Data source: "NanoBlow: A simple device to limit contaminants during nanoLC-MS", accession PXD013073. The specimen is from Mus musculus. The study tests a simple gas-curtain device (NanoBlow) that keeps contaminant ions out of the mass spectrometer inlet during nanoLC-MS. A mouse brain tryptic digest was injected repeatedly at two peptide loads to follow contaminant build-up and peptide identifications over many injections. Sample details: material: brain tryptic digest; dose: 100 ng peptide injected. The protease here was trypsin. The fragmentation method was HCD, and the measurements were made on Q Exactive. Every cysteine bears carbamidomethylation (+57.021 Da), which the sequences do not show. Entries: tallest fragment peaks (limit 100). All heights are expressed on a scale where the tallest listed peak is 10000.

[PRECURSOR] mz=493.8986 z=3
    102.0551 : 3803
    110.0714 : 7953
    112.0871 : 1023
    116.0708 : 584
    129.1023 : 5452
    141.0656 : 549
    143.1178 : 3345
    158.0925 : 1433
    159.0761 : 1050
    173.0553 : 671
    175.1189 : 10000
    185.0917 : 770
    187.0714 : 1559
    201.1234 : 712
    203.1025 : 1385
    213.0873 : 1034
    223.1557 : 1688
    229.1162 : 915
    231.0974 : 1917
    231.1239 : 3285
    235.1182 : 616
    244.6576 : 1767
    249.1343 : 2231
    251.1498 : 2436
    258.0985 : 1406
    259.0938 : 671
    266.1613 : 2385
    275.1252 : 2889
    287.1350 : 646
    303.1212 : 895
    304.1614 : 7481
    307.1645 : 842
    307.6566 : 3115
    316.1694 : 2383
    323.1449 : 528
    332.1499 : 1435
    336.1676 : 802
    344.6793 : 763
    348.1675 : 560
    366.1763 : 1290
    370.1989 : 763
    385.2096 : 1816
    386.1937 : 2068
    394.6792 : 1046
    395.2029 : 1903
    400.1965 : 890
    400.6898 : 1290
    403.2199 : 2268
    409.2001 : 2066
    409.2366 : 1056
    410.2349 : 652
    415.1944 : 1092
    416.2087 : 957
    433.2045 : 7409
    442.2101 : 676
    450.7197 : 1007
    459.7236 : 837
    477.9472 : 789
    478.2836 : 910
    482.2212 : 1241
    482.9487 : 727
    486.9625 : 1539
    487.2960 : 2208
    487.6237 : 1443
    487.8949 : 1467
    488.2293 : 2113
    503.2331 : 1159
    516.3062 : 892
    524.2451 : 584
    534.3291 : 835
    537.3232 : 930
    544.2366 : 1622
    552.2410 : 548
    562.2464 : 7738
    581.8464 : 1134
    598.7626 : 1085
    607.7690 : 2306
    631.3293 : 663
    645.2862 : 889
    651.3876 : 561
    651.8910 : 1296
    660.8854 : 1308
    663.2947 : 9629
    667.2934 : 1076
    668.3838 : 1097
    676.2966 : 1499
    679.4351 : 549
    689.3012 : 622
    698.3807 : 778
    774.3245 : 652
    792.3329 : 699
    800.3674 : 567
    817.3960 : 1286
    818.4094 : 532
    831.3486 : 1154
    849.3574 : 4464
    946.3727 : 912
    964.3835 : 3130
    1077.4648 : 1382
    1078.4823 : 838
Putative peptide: KHHLDGETEEER (very strong, 99%)
PTMs: none
Formula: C60H94N20O24
Share of listed intensity explained: 74%
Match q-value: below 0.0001
Order taken from the database: none
Interpreted peaks:
imm E	102.0551
imm H	110.0714
imm R-NH3	112.0871
y1-NH3	158.0925
GE-CO internal	159.0761
DG internal	173.0553
y1	175.1189
GE internal	187.0714
LD-CO internal	201.1234
ET-CO internal	203.1025
ET-H2O internal	213.0873
HL-CO internal	223.1557
LD internal	229.1162
ET internal	231.0974
b2-NH3	249.1343
HL internal	251.1498
EE internal	259.0938
b2	266.1613
HH internal	275.1252
y2-NH3	287.1350
y2	304.1614
b5-H2O²⁺	307.1645
b5-NH3²⁺	307.6566
b5²⁺	316.1694
y5-H2O²⁺	323.1449
y5²⁺	332.1499
b6-NH3²⁺	336.1676
b6²⁺	344.6793
HLD internal	366.1763
b3-H2O	385.2096
b3-NH3	386.1937
b7-H2O²⁺	400.1965
b7-NH3²⁺	400.6898
b3	403.2199
b7²⁺	409.2001
y3-H2O	415.1944
y3	433.2045
b8-H2O²⁺	450.7197
b8²⁺	459.7236
parent-H2O³⁺	487.8949
parent-H2O³⁺ M+1	488.2293
HHLD internal	503.2331
b4	516.3062
b9²⁺	524.2451
y4-H2O	544.2366
y4	562.2464
y10-H2O²⁺	598.7626
y10²⁺	607.7690
b5	631.3293
y5-H2O	645.2862
y5	663.2947
y11-H2O²⁺	667.2934
y11²⁺	676.2966
y6-H2O	774.3245
y6	792.3329
b7-NH3	800.3674
b7	817.3960
y7-H2O	831.3486
y7	849.3574
y8-H2O	946.3727
y8	964.3835
y9	1077.4648